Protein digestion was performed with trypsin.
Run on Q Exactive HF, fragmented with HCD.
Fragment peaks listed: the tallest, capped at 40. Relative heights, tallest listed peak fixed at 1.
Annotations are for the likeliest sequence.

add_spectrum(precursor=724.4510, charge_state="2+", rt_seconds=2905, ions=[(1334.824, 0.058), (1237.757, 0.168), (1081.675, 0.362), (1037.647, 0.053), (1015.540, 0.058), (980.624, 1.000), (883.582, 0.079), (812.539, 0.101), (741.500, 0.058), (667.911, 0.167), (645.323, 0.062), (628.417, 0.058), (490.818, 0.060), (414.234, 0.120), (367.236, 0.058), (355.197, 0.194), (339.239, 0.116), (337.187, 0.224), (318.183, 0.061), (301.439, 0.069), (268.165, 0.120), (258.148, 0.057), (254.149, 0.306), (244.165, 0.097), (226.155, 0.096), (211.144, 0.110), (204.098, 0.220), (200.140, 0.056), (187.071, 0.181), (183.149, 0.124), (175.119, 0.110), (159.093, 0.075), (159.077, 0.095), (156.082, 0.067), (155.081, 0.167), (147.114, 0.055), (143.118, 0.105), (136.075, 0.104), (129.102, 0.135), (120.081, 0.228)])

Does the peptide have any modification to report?
Modifications to report: none.

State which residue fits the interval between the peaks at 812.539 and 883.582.
Delta = 71.043; match: alanine (A) (residue mass 71.037).

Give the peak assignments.
175.119 [y1] | 628.417 [y5] | 741.500 [y6] | 812.539 [y7] | 883.582 [y8] | 980.624 [y9] | 490.818 [y9 2+] | 1081.675 [y10] | 1237.757 [y12] | 1334.824 [y13] | 667.911 [y13 2+] | 211.144 [b2] | 268.165 [b3] | 367.236 [b4] | 183.149 [a2] | 339.239 [a4] | 155.081 [internal PG] | 254.149 [internal PGV] | 258.148 [internal GVT] | 355.197 [internal PGVT]

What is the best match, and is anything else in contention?
IPGVTPAALINLLR [99%]

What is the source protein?
5-taurinomethyluridine-[tRNA] synthase subunit MTO1, mitochondrial (MTO1, A0A9L0TCF0), residues 646 to 659.

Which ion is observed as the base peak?
At m/z 980.624 the ion is y9, which denotes the last 9 residues (PAALINLLR), charge 1+.